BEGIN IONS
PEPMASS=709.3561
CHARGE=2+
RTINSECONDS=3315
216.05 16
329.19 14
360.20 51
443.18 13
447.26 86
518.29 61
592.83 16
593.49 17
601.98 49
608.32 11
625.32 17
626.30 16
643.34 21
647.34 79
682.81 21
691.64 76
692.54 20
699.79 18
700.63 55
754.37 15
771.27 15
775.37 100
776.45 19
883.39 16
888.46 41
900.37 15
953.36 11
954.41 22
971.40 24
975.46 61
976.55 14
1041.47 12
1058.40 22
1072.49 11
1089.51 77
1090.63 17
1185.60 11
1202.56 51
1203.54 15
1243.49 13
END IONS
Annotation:
y4: 360.20
y5: 447.26
y6: 518.29
y7: 647.34
y8: 775.37
y9: 888.46
y10: 975.46
y11: 1089.51
y12: 1202.56
y12++: 601.98
b2: 216.05
b3: 329.19
b4: 443.18
b6: 643.34
b7: 771.27
b8: 900.37
b9: 971.40
b10: 1058.40
b13: 1243.49
y11-NH3: 1072.49
y12-NH3: 1185.60
y12-H2O++: 592.83
b6-H2O: 625.32
b7-NH3: 754.37
b8-NH3: 883.39
b9-NH3: 954.41
b10-NH3: 1041.47
prec-H2O++: 700.63
y8 isotope: 776.45
y10 isotope: 976.55
y11 isotope: 1090.63
y12 isotope: 1203.54
Rank 1: SQLNSLQEASGGAR - 99%
Modifications: none | Calculated mass: 1416.6957 Da | Matched intensity: 85% | Bonds covered: 10 of 13 | Protein's organism: Pisum sativum | Observed mass: 1416.698 Da

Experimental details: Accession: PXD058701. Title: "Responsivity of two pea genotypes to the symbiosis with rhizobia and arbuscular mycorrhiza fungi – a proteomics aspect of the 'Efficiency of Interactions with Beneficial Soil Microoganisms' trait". Material from Lathyrus oleraceus was analysed. Experimental condition: strain: k-3358 (low responsive); material: root; treatment: non-inoculated control; time: 4 weeks growth; medium: non-sterile soil. Digestion was done with trypsin. Acquisition: CID on LTQ Orbitrap. Fragments were measured at unit resolution, so match them within 0.5 m/z.